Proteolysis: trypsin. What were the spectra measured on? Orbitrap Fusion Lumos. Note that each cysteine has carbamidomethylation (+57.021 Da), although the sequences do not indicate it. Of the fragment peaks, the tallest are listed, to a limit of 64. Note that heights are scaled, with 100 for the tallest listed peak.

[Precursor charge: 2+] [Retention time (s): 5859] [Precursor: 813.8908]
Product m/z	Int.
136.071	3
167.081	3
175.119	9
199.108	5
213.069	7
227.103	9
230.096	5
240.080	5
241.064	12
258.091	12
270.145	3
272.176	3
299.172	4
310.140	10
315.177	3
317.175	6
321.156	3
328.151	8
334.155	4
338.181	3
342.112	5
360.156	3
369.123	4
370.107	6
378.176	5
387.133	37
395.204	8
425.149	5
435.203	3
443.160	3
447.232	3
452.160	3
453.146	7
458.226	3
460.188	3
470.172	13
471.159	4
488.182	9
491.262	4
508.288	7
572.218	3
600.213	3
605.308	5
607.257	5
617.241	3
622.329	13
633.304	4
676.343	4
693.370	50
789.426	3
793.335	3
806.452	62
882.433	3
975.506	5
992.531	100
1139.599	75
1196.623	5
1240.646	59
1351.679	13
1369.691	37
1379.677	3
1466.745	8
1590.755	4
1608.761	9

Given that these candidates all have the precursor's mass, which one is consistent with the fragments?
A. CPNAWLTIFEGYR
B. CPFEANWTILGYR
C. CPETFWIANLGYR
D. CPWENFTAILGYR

C, namely CPETFWIANLGYR.

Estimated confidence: 99%
Peak identities: 175.119 [y1], 199.108 [int. PE-CO], 227.103 [int. PE], 230.096 [a2], 240.080 [b2-H2O], 258.091 [b2], 299.172 [int. IAN], 310.140 [int. PET-H2O], 321.156 [y2-NH3], 328.151 [int. PET], 334.155 [int. FW], 338.181 [y2], 369.123 [b3-H2O], 378.176 [y3-NH3], 387.133 [b3], 395.204 [y3], 435.203 [int. TFW], 460.188 [a4], 470.172 [b4-H2O], 488.182 [b4], 491.262 [y4-NH3], 508.288 [y4], 605.308 [y5-NH3], 617.241 [b5-H2O], 622.329 [y5], 676.343 [y6-NH3], 693.370 [y6], 789.426 [y7-NH3], 806.452 [y7], 975.506 [y8-NH3], 992.531 [y8], 1139.599 [y9], 1240.646 [y10], 1351.679 [y11-H2O], 1369.691 [y11], 1466.745 [y12]